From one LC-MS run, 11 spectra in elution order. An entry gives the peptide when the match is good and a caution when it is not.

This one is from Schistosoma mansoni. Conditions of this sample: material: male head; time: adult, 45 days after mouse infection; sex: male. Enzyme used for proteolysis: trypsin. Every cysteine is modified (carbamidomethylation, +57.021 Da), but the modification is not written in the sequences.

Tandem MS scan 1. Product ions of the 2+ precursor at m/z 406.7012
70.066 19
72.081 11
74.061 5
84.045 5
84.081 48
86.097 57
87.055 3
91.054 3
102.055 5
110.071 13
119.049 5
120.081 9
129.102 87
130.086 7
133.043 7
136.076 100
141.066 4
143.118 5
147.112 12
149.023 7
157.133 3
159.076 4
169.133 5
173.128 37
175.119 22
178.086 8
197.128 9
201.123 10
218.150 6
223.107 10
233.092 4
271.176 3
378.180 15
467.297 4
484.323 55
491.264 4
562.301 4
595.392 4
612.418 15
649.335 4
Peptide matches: {"YSAICAK": 0.99}
Intensity explained: 59%
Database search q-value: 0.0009
Measured neutral mass: 811.388 Da
Peaks accounted for:
| m/z | ion |
|---|---|
| 84.081 | immonium K-NH3 |
| 86.097 | immonium L/I |
| 129.102 | y1-H2O |
| 130.086 | y1-NH3 |
| 133.043 | immonium C(cam) |
| 136.076 | immonium Y |
| 147.112 | y1 |
| 201.123 | y2-NH3 |
| 218.150 | y2 |
| 223.107 | a2 |
| 233.092 | b2-H2O |
| 378.180 | y3 |
| 491.264 | y4 |
| 562.301 | y5 |
| 649.335 | y6 |

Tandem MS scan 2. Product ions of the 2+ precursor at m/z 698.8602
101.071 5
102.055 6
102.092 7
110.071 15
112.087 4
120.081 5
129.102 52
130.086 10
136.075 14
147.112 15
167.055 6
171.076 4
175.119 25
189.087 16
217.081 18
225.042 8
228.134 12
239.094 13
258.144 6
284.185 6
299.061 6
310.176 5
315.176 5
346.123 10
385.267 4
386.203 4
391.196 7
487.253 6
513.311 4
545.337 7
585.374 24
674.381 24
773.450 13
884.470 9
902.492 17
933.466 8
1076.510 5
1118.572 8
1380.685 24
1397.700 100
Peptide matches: {"KKVDEFVM(ox)EQK": 0.60}
Measured neutral mass: 1395.706 Da
Peaks accounted for:
| m/z | ion |
|---|---|
| 101.071 | immonium Q |
| 102.055 | immonium E |
| 120.081 | immonium F |
| 129.102 | y1-H2O |
| 130.086 | y1-NH3 |
| 147.112 | y1 |
| 258.144 | y2-NH3 |
| 386.203 | y3-H2O |
| 487.253 | y4-CH4SO |

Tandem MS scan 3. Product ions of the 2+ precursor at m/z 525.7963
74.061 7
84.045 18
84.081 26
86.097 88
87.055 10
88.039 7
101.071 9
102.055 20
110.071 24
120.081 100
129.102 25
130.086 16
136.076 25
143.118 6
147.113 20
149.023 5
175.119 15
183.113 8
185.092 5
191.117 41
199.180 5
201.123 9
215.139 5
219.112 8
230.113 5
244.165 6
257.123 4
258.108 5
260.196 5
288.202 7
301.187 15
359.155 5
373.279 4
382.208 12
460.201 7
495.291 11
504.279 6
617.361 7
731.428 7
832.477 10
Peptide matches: {"AFTTQELLK": 0.99}
Intensity explained: 69%
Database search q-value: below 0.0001
Measured neutral mass: 1049.578 Da
Peaks accounted for:
| m/z | ion |
|---|---|
| 74.061 | immonium T |
| 84.045 | immonium E-H2O |
| 84.081 | immonium K-NH3 |
| 86.097 | immonium L/I |
| 101.071 | immonium Q |
| 102.055 | immonium E |
| 120.081 | immonium F |
| 129.102 | y1-H2O |
| 130.086 | y1-NH3 |
| 147.113 | y1 |
| 191.117 | a2 |
| 219.112 | b2 |
| 230.113 | internal-TQ |
| 258.108 | internal-QE |
| 260.196 | y2 |
| 359.155 | internal-TQE |
| 373.279 | y3 |
| 460.201 | internal-TTQE |
| 731.428 | y6 |
| 832.477 | y7 |

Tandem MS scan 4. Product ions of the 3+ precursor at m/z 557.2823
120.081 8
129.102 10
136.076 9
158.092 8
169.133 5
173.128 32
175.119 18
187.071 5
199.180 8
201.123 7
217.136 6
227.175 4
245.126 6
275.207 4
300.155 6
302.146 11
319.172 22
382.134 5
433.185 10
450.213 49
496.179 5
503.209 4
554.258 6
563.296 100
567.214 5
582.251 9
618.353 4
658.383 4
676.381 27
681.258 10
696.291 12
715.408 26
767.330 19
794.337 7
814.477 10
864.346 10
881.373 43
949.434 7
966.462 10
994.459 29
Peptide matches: {"SIEDHNANLIIMGSR": 0.99}
Intensity explained: 77%
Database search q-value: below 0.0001
Measured neutral mass: 1668.825 Da
Peaks accounted for:
| m/z | ion |
|---|---|
| 158.092 | y1-NH3 |
| 173.128 | a2 |
| 175.119 | y1 |
| 199.180 | internal-LI-CO |
| 201.123 | b2 |
| 227.175 | internal-LI |
| 245.126 | y2-NH3 |
| 302.146 | y3-NH3 |
| 319.172 | y3 |
| 382.134 | internal-EDH |
| 433.185 | y4-NH3 |
| 450.213 | y4 |
| 496.179 | internal-EDHN |
| 554.258 | a5 |
| 563.296 | y5 |
| 582.251 | b5 |
| 676.381 | y6 |
| 696.291 | b6 |
| 767.330 | b7 |
| 864.346 | b8-NH3 |
| 881.373 | b8 |
| 966.462 | a9 |
| 994.459 | b9 |

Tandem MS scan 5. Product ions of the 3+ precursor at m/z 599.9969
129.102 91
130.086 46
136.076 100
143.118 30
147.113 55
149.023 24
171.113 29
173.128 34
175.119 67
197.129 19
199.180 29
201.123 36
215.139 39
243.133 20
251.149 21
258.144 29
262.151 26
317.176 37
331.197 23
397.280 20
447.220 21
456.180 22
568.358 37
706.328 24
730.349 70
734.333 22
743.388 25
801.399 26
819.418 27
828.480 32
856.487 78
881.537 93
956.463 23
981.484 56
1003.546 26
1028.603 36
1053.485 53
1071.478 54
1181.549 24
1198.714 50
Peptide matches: {"IGLIHGHQIVPWGDQK": 0.90}
Intensity explained: 25%
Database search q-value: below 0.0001
Measured neutral mass: 1796.969 Da
Peaks accounted for:
| m/z | ion |
|---|---|
| 129.102 | y1-H2O |
| 130.086 | y1-NH3 |
| 143.118 | a2 |
| 147.113 | y1 |
| 171.113 | b2 |
| 258.144 | y2-NH3 |
| 397.280 | b4 |
| 447.220 | y4 |
| 730.349 | y6 |

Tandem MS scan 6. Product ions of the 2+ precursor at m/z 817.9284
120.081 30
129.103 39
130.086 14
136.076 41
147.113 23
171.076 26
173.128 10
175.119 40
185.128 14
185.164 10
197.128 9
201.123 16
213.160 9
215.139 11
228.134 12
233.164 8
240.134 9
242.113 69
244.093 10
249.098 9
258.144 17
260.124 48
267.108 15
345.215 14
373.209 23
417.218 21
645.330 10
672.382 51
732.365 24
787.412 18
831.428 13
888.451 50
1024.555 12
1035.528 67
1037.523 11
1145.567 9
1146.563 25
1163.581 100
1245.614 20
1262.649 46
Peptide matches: {"STALVQFTDANQALR": 0.99}
Intensity explained: 69%
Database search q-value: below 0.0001
Measured neutral mass: 1633.842 Da
Peaks accounted for:
| m/z | ion |
|---|---|
| 120.081 | immonium F |
| 171.076 | b2-H2O |
| 175.119 | y1 |
| 185.128 | internal-AL |
| 185.164 | internal-LV-CO |
| 213.160 | internal-LV |
| 228.134 | internal-VQ |
| 242.113 | b3-H2O |
| 260.124 | b3 |
| 345.215 | a4 |
| 373.209 | b4 |
| 672.382 | y6 |
| 787.412 | y7 |
| 831.428 | b8-NH3 |
| 888.451 | y8 |
| 1035.528 | y9 |
| 1145.567 | y10-H2O |
| 1146.563 | y10-NH3 |
| 1163.581 | y10 |
| 1245.614 | y11-NH3 |
| 1262.649 | y11 |

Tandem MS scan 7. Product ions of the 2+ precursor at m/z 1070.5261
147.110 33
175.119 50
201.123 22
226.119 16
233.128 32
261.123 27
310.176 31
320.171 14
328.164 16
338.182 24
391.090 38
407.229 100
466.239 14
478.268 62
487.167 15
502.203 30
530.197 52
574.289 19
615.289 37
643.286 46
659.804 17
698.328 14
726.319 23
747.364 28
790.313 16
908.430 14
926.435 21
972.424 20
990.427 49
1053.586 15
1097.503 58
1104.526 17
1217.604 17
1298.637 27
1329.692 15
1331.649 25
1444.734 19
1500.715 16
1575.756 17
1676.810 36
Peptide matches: {"YGGDHIM(ox)LSPFTVEVAPYK": 0.90}
Intensity explained: 47%
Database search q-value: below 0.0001
Measured neutral mass: 2139.038 Da
Peaks accounted for:
| m/z | ion |
|---|---|
| 147.110 | y1 |
| 310.176 | y2 |
| 407.229 | y3 |
| 478.268 | y4 |
| 502.203 | a5 |
| 530.197 | b5 |
| 574.289 | internal-PFTVE |
| 615.289 | a6 |
| 643.286 | b6 |
| 726.319 | b7-CH4SO |
| 790.313 | b7 |
| 926.435 | b9-CH4SO |
| 972.424 | b9-H2O |
| 990.427 | b9 |

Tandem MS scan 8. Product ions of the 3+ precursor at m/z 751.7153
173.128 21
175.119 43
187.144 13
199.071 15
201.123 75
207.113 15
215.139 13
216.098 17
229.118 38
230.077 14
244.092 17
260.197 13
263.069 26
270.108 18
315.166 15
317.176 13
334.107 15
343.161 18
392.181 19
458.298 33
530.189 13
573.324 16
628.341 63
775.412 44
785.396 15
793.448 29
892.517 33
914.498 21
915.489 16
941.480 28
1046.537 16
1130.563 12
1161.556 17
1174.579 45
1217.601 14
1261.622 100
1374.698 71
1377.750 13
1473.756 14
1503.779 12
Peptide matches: {"M(ox)DATVNEVEDLKVTSFPTLK": 0.90}
Intensity explained: 19%
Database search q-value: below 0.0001
Measured neutral mass: 2252.124 Da
Peaks accounted for:
| m/z | ion |
|---|---|
| 199.071 | b2-CH4SO |
| 260.197 | y2 |
| 263.069 | b2 |
| 270.108 | b3-CH4SO |
| 334.107 | b3 |
| 458.298 | y4 |
| 793.448 | y7 |
| 892.517 | y8 |
| 1377.750 | y12 |

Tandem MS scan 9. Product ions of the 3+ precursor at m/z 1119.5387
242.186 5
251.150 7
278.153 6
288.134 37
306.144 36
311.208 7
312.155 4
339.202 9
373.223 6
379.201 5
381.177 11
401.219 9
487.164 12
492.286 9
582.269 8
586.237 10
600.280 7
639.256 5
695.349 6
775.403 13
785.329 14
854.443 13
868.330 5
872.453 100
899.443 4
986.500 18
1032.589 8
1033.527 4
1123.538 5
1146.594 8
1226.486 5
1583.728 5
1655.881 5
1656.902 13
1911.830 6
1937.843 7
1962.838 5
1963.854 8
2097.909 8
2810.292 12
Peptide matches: {"AFSLKPGAICTIWSQDAEGNSHNPPADLTMK": 0.90}
Intensity explained: 67%
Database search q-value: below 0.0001
Measured neutral mass: 3355.594 Da
Peaks accounted for:
| m/z | ion |
|---|---|
| 242.186 | internal-LK |
| 278.153 | y2 |
| 288.134 | b3-H2O |
| 306.144 | b3 |
| 339.202 | internal-PGAI |
| 379.201 | y3 |
| 381.177 | internal-PPAD |
| 401.219 | b4-H2O |
| 492.286 | y4 |
| 600.280 | internal-PGAICT |
| 775.403 | y7 |
| 854.443 | y8-H2O |
| 872.453 | y8 |
| 986.500 | y9 |
| 1123.538 | y10 |
| 1146.594 | b11 |
| 1911.830 | y18 |
| 2097.909 | y19 |
| 2810.292 | y26 |

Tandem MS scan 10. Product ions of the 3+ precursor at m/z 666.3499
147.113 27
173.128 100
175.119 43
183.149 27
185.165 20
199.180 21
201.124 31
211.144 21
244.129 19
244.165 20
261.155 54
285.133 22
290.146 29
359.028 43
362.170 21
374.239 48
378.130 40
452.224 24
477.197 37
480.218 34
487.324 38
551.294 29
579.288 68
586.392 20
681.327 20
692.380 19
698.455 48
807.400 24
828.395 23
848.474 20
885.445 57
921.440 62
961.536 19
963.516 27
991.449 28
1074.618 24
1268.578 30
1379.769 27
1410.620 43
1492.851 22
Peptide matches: {"INDHVLDNIDDFVILNK": 0.99}
Intensity explained: 48%
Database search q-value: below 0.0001
Measured neutral mass: 1996.028 Da
Peaks accounted for:
| m/z | ion |
|---|---|
| 147.113 | y1 |
| 244.129 | y2-NH3 |
| 244.165 | y4^2+ |
| 261.155 | y2 |
| 290.146 | b5^2+ |
| 362.170 | internal-DFV |
| 374.239 | y3 |
| 378.130 | internal-DDF |
| 452.224 | b8-H2O^2+ |
| 477.197 | internal-DDFV |
| 480.218 | b4 |
| 487.324 | y4 |
| 551.294 | a5 |
| 579.288 | b5 |
| 586.392 | y5 |
| 692.380 | b6 |
| 807.400 | b7 |
| 921.440 | b8 |
| 963.516 | y8 |

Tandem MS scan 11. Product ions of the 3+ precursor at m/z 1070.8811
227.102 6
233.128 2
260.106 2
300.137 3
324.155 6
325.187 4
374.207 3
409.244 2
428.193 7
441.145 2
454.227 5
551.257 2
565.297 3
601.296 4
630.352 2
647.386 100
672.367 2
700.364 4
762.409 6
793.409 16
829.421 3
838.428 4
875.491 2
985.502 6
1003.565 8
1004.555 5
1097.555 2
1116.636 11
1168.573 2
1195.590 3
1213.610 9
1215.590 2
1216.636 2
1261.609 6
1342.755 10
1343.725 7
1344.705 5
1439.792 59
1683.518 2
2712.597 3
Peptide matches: {"LVGDPNLEFVEMPAMQPPEIQIDPYLVR": 0.90}
Intensity explained: 80%
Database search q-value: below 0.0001
Measured neutral mass: 3209.621 Da
Peaks accounted for:
| m/z | ion |
|---|---|
| 227.102 | internal-PE |
| 260.106 | internal-MQ |
| 300.137 | internal-MPA |
| 324.155 | internal-PPE |
| 325.187 | internal-PNL |
| 374.207 | internal-PYL |
| 428.193 | internal-PAMQ |
| 454.227 | internal-PNLE |
| 565.297 | internal-PPEIQ |
| 601.296 | internal-PNLEF |
| 630.352 | y5-NH3 |
| 647.386 | y5 |
| 700.364 | internal-PNLEFV |
| 762.409 | y6 |
| 838.428 | b8 |
| 875.491 | y7 |
| 985.502 | b9 |
| 1003.565 | y8 |
| 1116.636 | y9 |
| 1195.590 | b11-H2O |
| 1213.610 | b11 |
| 1342.755 | y11 |
| 1439.792 | y12 |